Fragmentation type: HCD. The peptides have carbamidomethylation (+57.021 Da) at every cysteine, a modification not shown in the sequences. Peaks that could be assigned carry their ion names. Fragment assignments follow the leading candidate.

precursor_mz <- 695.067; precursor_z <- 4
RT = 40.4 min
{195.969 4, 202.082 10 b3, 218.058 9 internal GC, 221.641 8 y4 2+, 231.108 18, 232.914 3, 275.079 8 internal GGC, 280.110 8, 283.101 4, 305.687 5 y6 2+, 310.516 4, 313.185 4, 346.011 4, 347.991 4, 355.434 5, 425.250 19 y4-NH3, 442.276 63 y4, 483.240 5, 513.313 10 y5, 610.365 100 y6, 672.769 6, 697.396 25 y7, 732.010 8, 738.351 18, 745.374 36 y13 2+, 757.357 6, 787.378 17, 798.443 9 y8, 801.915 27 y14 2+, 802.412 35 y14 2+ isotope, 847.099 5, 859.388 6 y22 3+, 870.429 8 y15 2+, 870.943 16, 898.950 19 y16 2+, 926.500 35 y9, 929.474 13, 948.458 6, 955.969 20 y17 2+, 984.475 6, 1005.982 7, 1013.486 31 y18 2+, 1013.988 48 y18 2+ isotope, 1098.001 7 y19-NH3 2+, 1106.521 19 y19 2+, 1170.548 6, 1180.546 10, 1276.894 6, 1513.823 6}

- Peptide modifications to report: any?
  None.

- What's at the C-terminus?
  The residue is arginine (R).

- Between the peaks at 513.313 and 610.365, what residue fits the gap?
  For a gap of 97.052, the match is proline (P), with residue mass 97.053.

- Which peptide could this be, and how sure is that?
  GSGGCFWDNGHLYREDQTSPAPGLR, firm

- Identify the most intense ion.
  Assignment for m/z 610.365: y6, i.e. the last 6 residues (PAPGLR), charge 1+.

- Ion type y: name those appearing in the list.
  y4, y5, y6, y7, y8, y9, y13, y14, y15, y16, y17, y18, y19 and y22.

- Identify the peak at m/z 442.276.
  The peak at m/z 442.276 is assigned to y4, which represents the last 4 residues (PGLR), charge 1+.

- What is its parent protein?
  Phosphoinositide-3-kinase-interacting protein 1 (PIK3IP1, Q96FE7), residues 21 to 45.